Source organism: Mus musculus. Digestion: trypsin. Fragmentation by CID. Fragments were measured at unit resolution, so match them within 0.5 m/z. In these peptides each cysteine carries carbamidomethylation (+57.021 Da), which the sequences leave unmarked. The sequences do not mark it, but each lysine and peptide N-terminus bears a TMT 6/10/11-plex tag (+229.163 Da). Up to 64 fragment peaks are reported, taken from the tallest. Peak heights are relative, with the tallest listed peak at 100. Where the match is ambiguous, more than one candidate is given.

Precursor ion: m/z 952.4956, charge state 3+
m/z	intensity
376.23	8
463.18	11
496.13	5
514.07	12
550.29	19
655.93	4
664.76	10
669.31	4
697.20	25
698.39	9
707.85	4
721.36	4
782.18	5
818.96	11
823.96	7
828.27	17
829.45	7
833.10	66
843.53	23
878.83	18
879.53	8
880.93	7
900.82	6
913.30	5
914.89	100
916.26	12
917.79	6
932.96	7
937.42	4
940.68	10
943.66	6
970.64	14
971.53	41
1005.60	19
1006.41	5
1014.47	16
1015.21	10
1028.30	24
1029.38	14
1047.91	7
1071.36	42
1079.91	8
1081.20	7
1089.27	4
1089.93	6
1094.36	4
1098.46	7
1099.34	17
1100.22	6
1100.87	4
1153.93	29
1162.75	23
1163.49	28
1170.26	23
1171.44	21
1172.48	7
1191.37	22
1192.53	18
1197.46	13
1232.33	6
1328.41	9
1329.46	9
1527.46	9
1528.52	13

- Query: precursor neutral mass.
  It is 2854.465 Da, since (m/z − 1.00728) × 3 gives that value.

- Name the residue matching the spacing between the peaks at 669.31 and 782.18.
  Between the peaks lies a gap of 112.87, matching leucine or isoleucine (L/I), for which the residue mass is 113.08.

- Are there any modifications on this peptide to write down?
  None.

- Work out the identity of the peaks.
  376.23 -> y1 | 463.18 -> y2 | 550.29 -> y3 | 697.20 -> y4 | 828.27 -> y5 | 1028.30 -> y7 | 1191.37 -> y8 | 1328.41 -> y9 | 664.76 -> y9²⁺ | 721.36 -> y10²⁺ | 843.53 -> y12²⁺ | 878.83 -> y13²⁺ | 943.66 -> y14²⁺ | 669.31 -> b3 | 782.18 -> b4 | 1099.34 -> b7 | 1170.26 -> b8 | 707.85 -> b10²⁺ | 1527.46 -> b11 | 833.10 -> b12²⁺ | 914.89 -> b13²⁺ | 1014.47 -> b15²⁺ | 1079.91 -> b16²⁺ | 1153.93 -> b17²⁺ | 1197.46 -> b18²⁺ | 823.96 -> b12-H2O²⁺ | 1005.60 -> b15-H2O²⁺ | 1071.36 -> a7 or b16-H2O²⁺ | 698.39 -> y4+i | 829.45 -> y5+i | 1029.38 -> y7+i | 1100.22 -> b7+i | 1171.44 -> b8+i | 1192.53 -> y8+i | 1329.46 -> y9+i

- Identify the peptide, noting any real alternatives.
  YFEITSEAPFLHYLSMFSSK
Reliability: 99%
Close rivals: none found

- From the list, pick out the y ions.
  y1, y2, y3, y4, y5, y7, y8, y9, y10, y12, y13 and y14.

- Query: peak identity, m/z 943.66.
  The peak at m/z 943.66 belongs to y14²⁺, i.e. the last 14 residues (EAPFLHYLSMFSSK), charge 2+.

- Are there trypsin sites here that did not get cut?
  No missed sites.

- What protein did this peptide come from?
  Coronin-1A (Coro1a, O89053), residues 294 to 313.